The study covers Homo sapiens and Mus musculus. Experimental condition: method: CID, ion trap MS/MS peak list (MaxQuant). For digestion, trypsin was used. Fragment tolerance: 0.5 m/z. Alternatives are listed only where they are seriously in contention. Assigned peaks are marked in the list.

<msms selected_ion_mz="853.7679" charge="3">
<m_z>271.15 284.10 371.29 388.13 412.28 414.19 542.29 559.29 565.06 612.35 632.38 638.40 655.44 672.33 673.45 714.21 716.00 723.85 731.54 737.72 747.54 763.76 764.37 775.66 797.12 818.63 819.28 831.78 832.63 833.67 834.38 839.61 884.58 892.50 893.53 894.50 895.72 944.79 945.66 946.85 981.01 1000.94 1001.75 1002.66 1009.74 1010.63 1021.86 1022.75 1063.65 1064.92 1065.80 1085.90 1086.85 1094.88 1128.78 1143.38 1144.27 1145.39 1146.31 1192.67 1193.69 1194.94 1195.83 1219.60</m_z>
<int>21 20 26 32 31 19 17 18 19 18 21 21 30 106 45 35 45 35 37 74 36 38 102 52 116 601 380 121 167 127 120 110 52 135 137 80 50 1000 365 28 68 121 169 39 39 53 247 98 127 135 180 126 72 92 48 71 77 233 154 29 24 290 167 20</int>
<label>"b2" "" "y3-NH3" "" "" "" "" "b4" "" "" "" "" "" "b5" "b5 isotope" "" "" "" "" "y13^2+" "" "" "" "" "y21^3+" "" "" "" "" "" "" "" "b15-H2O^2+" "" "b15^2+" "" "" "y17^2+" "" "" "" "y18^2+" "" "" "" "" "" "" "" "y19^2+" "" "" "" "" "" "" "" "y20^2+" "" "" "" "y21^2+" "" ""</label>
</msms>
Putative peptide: [Carbamyl]-QVC[Carbamidomethyl]QLPGLFSYAQHIASIDGRR (80%) / something else (20%)
Observed mass: 2558.282 Da